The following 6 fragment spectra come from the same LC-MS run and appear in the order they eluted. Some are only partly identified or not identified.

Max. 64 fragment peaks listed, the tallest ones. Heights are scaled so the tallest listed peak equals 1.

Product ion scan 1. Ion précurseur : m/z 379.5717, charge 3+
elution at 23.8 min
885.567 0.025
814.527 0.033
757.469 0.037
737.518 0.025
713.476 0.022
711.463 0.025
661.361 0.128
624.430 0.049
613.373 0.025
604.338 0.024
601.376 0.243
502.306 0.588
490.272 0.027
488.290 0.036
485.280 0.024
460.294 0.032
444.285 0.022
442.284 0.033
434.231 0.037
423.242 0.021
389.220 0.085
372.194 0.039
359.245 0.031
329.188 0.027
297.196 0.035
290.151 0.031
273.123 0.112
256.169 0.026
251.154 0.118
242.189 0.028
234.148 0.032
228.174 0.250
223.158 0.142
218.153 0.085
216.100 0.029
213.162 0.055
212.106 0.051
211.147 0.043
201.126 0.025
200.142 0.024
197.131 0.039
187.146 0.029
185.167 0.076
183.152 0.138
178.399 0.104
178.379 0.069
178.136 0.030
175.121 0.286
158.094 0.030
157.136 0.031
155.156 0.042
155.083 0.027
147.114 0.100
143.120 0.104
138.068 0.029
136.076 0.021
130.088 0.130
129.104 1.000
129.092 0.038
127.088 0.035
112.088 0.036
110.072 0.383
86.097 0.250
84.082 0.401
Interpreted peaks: y1+ at 147.114, y2+ at 234.148, y4+ at 444.285, y6+ at 713.476, y7+ at 814.527, y8+ at 885.567, b2+ at 251.154, b4+ at 423.242, y1-H2O+ at 129.104, y1-NH3+ at 130.088, a2+ at 223.158, ATLR internal at 442.284, imm K-NH3 at 84.082, imm L/I at 86.097, imm H at 110.072, imm R-NH3 at 112.088
First choice: HLATLRPLSK isolated at M+1
Conf.: strong, 85%

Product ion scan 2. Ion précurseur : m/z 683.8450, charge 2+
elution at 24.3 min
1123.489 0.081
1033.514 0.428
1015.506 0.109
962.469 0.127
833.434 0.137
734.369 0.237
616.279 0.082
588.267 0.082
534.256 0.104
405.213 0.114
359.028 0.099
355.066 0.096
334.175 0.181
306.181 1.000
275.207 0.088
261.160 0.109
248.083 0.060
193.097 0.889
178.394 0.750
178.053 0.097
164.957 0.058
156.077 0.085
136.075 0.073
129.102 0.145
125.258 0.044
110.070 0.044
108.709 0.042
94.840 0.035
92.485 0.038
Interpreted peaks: y2+ at 275.207, y7+ at 734.369, y8+ at 833.434, y9+ at 962.469, y10+ at 1033.514, b2+ at 334.175, b3+ at 405.213, b4+ at 534.256, y1-H2O+ at 129.102, y10-H2O+ at 1015.506, a1+ at 193.097, a2+ at 306.181, imm Y at 136.075
First choice: [Carbamidomethyl]-YLAEVATGDDKK
Conf.: very weak, 30%

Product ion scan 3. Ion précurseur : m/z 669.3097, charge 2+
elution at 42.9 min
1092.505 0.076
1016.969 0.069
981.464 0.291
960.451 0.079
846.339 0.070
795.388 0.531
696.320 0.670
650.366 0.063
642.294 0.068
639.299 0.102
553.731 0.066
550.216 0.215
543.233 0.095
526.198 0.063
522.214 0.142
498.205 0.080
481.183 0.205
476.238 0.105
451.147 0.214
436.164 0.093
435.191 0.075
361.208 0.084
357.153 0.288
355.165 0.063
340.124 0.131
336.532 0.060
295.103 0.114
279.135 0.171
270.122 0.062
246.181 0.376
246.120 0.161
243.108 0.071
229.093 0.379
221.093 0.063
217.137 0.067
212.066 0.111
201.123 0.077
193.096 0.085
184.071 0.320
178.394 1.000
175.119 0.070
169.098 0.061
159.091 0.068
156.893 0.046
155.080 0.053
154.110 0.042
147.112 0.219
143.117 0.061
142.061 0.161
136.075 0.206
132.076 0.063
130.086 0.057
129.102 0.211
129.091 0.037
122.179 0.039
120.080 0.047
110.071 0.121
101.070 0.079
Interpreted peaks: y1+ at 147.112, y2+ at 246.181, y3+ at 361.208, y4+ at 476.238, y5+ at 639.299, y6+ at 696.320, y7+ at 795.388, y8+ at 981.464, b2+ at 229.093, b3+ at 357.153, b4+ at 543.233, b5+ at 642.294, y1-H2O+ at 129.102, y1-NH3+ at 130.086, y9-NH3+ at 1092.505, b2-NH3+ at 212.066, b3-NH3+ at 340.124, b4-NH3+ at 526.198, GY-CO internal at 193.096, GY internal at 221.093, NQ internal at 243.108, VGYD internal at 435.191, GYDD internal at 451.147, imm Q at 101.070, imm Y at 136.075, imm W at 159.091
First choice: [Carbamidomethyl]-GNQWVGYDDVK
Conf.: weak, 55%

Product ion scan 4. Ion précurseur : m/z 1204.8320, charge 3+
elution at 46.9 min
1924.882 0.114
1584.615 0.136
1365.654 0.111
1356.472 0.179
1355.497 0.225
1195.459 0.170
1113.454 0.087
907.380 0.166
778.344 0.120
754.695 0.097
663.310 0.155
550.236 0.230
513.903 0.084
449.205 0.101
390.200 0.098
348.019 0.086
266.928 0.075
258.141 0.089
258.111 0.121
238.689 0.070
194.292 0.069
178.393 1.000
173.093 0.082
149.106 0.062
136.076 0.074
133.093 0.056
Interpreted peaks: y3+ at 390.200, y4+ at 550.236, y5+ at 663.310, y6+ at 778.344, y7+ at 907.380, y9+ at 1195.459, y10+ at 1355.497, y12+ at 1584.615, y2-H2O+ at 258.141, a2+ at 173.093, TPSY internal at 449.205, imm Y at 136.076
First choice: AESC[Carbamidomethyl]TPSYTLQGQVSSGTSSTQC[Carbamidomethyl]C[Carbamidomethyl]QEDLC[Carbamidomethyl]NEK
Conf.: strong, 90%

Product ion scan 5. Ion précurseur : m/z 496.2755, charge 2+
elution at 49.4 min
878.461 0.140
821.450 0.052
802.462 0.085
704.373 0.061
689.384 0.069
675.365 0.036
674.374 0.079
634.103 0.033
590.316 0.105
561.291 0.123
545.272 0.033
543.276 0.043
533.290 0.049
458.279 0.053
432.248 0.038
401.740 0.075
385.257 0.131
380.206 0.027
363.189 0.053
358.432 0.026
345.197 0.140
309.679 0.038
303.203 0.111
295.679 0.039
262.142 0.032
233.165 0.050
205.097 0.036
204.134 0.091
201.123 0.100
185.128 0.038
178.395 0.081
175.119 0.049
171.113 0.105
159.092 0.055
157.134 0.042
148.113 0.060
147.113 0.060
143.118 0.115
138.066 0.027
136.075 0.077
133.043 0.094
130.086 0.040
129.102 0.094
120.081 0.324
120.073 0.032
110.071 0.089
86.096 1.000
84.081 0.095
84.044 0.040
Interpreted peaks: y1+ at 147.113, y3+ at 432.248, y4+ at 561.291, y5+ at 674.374, y6+ at 821.450, y7+ at 878.461, b2+ at 171.113, y1-H2O+ at 129.102, y1-NH3+ at 130.086, y4-H2O+ at 543.276, a2+ at 143.118, GF internal at 205.097, imm E-H2O at 84.044, imm K-NH3 at 84.081, imm L/I at 86.096, imm F at 120.081
First choice: IGFIEE[Carbamidomethyl]VK
Conf.: weak, 40%

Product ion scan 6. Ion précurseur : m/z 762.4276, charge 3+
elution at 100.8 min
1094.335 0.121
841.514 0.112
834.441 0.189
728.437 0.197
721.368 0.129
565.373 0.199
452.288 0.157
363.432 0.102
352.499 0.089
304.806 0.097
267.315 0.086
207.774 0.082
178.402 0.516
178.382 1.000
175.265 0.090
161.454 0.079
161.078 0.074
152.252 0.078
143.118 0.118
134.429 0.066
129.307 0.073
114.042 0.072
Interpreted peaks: y6+ at 721.368, y7+ at 834.441, b4+ at 452.288, b5+ at 565.373, b6+ at 728.437, b7+ at 841.514, a1+ at 143.118
First choice: [Carbamidomethyl]-IPALLYLPGQQSLLAFAEQR
Conf.: weak, 40%

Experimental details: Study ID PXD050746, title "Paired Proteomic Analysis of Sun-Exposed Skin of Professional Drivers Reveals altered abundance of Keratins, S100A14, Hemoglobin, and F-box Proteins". The sample was obtained from Homo sapiens. Paired proteomic study of facial skin from professional drivers, whose one side of the face receives more sun through the vehicle window than the other. Each participant gave one sample from each side of the face; this dataset is the validation cohort of seven bus drivers, compared to an earlier cohort measured on another instrument. The proteins had been digested by trypsin. Measured on Orbitrap Fusion Lumos (HCD).